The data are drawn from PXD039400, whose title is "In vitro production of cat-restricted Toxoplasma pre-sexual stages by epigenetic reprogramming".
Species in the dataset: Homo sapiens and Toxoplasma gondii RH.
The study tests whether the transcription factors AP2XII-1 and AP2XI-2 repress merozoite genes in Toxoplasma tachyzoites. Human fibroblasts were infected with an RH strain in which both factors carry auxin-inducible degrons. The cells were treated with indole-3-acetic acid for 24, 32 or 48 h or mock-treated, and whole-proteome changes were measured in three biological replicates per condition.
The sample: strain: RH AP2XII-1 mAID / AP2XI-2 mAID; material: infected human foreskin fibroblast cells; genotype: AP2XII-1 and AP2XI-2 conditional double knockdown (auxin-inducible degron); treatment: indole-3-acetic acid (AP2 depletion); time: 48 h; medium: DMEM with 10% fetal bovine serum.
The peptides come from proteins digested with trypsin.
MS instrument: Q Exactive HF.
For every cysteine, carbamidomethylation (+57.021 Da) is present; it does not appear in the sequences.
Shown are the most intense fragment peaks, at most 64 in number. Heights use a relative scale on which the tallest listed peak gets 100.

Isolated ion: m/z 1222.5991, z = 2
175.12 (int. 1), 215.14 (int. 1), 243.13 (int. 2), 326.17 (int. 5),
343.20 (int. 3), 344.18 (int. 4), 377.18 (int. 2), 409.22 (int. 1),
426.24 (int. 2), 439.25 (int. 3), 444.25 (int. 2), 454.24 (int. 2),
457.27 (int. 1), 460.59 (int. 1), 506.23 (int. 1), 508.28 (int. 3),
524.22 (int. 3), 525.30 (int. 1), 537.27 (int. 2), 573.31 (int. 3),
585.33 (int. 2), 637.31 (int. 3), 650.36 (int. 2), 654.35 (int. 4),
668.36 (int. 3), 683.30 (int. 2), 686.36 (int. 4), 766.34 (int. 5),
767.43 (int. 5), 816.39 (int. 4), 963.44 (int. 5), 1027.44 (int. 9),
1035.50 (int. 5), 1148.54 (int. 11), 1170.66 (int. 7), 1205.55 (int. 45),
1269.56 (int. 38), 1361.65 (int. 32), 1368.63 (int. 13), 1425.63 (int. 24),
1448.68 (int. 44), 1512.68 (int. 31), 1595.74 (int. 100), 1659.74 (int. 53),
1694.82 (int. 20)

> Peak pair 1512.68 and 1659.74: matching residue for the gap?
Difference 147.06, in line with phenylalanine (F) (residue mass 147.07).

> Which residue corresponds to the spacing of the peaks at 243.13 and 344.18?
The spacing comes out at 101.05. That corresponds to threonine (T), residue mass 101.05.

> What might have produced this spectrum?
LETLQTVFSGVGNAFNELM(ox)SDR
Probability correct: 99%

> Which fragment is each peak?
1659.74: y15, 1205.55: y11-CH4SO, 1448.68: y14-CH4SO, 1269.56: y11, 1361.65: y13-CH4SO, 1512.68: y14, 1425.63: y13, 1694.82: y16-CH4SO, 1368.63: y12, 1148.54: y10-CH4SO, 1027.44: y8, 766.34: y6, 326.17: b3-H2O, 767.43: b7-H2O, 686.36: b6, 816.39: y7-CH4SO, 344.18: b3, 668.36: b6-H2O, 439.25: b4-H2O, 524.22: y4, 637.31: y5, 343.20: int(TLQ), 243.13: b2, 377.18: y3, 585.33: b5, 457.27: b4, 175.12: y1, 215.14: a2